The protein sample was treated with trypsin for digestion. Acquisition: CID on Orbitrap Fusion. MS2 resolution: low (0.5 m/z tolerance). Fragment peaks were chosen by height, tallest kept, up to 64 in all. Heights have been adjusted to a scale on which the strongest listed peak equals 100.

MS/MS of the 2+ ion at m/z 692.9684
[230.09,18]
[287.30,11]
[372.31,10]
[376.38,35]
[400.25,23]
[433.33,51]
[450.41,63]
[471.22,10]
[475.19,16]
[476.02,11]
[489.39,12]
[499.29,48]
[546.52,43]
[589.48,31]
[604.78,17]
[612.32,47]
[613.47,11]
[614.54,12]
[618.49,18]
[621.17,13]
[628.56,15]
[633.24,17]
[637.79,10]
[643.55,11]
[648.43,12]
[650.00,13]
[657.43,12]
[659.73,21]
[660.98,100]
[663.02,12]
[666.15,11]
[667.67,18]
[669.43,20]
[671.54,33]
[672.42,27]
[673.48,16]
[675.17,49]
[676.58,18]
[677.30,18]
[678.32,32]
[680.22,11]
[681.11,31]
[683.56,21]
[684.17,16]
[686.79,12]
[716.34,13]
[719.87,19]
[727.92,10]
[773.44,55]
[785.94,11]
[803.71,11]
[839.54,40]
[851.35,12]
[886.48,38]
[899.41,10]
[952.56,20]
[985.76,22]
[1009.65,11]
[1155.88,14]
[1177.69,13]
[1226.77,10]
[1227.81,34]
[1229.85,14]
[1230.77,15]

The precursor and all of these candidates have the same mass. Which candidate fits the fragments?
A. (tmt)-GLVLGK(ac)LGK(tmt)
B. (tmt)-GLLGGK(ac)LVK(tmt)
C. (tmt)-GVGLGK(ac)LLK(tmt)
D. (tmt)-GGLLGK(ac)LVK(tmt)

It is A, (tmt)-GLVLGK(ac)LGK(tmt). Counting the matched b and y ions gives 15 for A, 6 for B, 5 for C and 4 for D.

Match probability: 0.99
Fragment annotation: b1 (287.30), a2 (372.31), y1 (376.38), b2 (400.25), y2 (433.33), a3 (471.22), b3 (499.29), y3 (546.52), b4 (612.32), b4 M+1 (613.47), b5 (669.43), precursor-H2O²⁺ (684.17), y4 (716.34), y5 (773.44), b6 (839.54), y6 (886.48), b7 (952.56), y7 (985.76), b8 (1009.65)